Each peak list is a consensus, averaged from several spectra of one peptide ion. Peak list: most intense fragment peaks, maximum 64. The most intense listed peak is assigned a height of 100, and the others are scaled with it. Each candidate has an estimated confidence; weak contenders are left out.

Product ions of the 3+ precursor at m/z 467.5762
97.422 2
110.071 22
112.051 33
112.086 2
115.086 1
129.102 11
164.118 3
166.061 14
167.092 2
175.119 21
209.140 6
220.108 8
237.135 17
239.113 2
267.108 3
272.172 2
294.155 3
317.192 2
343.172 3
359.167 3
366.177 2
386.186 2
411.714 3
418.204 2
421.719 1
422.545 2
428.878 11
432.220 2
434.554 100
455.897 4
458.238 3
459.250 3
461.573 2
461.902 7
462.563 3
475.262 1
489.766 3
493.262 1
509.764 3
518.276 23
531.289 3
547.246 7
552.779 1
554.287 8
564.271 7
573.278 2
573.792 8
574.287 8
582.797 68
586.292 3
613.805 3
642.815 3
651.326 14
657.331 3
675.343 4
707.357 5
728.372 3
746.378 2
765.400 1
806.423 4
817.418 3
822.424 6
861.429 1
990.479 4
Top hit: VHEGRPH[+57.0215]IQDR (0.99)
Modified residues: carbamidomethylation on H7
Theoretical neutral mass: 1399.7069 Da
Bond coverage: 8 of 10
Stretches of unproven order: P6-H7, Q9-D10
Fragment matches: immonium H (110.071); immonium R-NH3 (112.086); y1 (175.119); a2 (209.140); b2 (237.135); internal HE-CO (239.113); internal HE (267.108); internal EGR (343.172); b3 (366.177); y6^2 (411.714); y3 (418.204); y10^3 (434.554); precursor-H2O^3 (461.573); precursor-NH3^3 (461.902); y7^2 (489.766); y8-NH3^2 (509.764); y8^2 (518.276); y4 (531.289); y9-H2O^2 (573.792); y9-NH3^2 (574.287); y9^2 (582.797); b10^2 (613.805); y10-NH3^2 (642.815); y10^2 (651.326); y5-H2O (707.357); y6 (822.424)

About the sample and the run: The specimen is from Escherichia coli. Precursor fragmentation: HCD.